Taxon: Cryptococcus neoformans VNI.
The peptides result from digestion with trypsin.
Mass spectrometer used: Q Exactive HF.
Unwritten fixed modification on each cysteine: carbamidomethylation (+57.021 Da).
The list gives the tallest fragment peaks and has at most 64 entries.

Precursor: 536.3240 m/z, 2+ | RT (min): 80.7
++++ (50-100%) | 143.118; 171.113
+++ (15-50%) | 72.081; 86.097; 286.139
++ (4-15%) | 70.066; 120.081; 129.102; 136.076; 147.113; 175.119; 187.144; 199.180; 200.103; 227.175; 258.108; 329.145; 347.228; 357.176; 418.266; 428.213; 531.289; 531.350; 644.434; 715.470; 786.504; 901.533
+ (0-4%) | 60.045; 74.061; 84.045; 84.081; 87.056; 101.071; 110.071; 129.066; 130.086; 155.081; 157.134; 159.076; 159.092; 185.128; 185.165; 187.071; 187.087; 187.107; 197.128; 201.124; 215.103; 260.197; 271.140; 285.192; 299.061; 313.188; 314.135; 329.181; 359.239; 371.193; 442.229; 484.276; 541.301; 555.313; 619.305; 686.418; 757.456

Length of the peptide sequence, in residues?
Its length is 11 residues.

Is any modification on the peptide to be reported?
No, nothing to report.

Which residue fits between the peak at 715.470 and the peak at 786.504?
With a residue mass of 71.037, alanine (A) matches the gap of 71.034.

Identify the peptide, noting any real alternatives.
1. AVDAALIASIK, very high, 99%

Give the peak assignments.
| m/z | ion |
|---|---|
| 147.11 | y1 |
| 260.20 | y2 |
| 347.23 | y3 |
| 418.27 | y4 |
| 531.35 | y5 |
| 644.43 | y6 |
| 715.47 | y7 |
| 786.50 | y8 |
| 901.53 | y9 |
| 171.11 | b2 |
| 286.14 | b3 |
| 357.18 | b4 |
| 428.21 | b5 |
| 541.30 | b6 |
| 129.10 | y1-H2O |
| 130.09 | y1-NH3 |
| 143.12 | a2 |
| 329.18 | a4 |
| 157.13 | AL-CO internal |
| 159.08 | AS internal |
| 185.13 | AL internal |
| 187.07 | DA internal |
| 187.11 | VD-CO internal |
| 199.18 | LI-CO internal |
| 201.12 | SI internal |
| 215.10 | VD internal |
| 227.18 | LI internal |
| 258.11 | DAA internal |
| 371.19 | DAAL internal |
| 60.05 | immonium S |
| 72.08 | immonium V |
| 84.08 | immonium K-NH3 |
| 86.10 | immonium L/I |

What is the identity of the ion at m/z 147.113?
Assignment for m/z 147.113: y1, i.e. the last residue (K), charge 1+.

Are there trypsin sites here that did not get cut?
No.

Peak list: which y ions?
y1, y2, y3, y4, y5, y6, y7, y8 and y9.

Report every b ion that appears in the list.
b2, b3, b4, b5 and b6.